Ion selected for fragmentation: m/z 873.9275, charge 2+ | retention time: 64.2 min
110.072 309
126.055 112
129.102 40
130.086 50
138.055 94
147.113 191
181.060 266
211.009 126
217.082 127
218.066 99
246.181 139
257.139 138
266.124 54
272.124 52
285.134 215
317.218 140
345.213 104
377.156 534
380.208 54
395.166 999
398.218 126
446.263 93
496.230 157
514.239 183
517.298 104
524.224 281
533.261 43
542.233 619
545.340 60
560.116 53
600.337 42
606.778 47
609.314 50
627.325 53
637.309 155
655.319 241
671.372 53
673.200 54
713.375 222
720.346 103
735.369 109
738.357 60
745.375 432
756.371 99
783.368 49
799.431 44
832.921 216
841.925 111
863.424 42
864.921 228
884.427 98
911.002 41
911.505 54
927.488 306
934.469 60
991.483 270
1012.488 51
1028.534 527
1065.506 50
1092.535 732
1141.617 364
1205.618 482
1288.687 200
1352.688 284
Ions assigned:
147.113 → y1
246.181 → y2
317.218 → y3
446.263 → y4
517.298 → y5
735.369 → y7
863.424 → y8
934.469 → y9
991.483 → y10
1092.535 → y11
1205.618 → y12
1352.688 → y13
745.375 → y14++
395.166 → b3
542.233 → b4
655.319 → b5
756.371 → b6
884.427 → b8
1012.488 → b9
129.102 → y1-H2O
130.086 → y1-NH3
600.337 → y6-CH4SO
671.372 → y7-CH4SO
799.431 → y8-CH4SO
927.488 → y10-CH4SO
1028.534 → y11-CH4SO
1141.617 → y12-CH4SO
1288.687 → y13-CH4SO
713.375 → y14-CH4SO++
377.156 → b3-H2O
524.224 → b4-H2O
637.309 → b5-H2O
738.357 → b6-H2O
1065.506 → b10-H2O
533.261 → b10-H2O++
606.778 → b11-H2O++
514.239 → a4
627.325 → a5
841.925 → parent-CH4SO++
864.921 → parent-H2O++
257.139 → internal-HF-CO
266.124 → internal-QH
272.124 → internal-AEA
285.134 → internal-HF
398.218 → internal-HFI
110.072 → Imm-H
Peptide call: EQHFITGAQAM[+15.9949]AEAVK (firm)
Formula: C75H119N21O25S | Error: -0.1 ppm | Explained intensity: 84% | Cleavages seen: 13 of 15 | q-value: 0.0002

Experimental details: Protease used: trypsin.